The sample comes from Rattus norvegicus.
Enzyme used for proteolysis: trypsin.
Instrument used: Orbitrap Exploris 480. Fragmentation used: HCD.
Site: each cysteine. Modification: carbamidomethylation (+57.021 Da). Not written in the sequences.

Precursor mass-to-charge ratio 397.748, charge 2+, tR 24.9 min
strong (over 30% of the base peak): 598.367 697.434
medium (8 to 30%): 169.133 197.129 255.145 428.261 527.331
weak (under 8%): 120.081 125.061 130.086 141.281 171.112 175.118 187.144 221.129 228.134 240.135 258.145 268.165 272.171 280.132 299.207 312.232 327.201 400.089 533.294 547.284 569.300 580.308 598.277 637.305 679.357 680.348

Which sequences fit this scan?
1. PVAVGVPR, confident

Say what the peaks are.
175.118 y1 | 272.171 y2 | 428.261 y4 | 527.331 y5 | 598.367 y6 | 697.434 y7 | 197.129 b2 | 268.165 b3 | 255.145 y2-NH3 | 169.133 a2 | 171.112 int VA | 228.134 int AVG | 327.201 int VAVG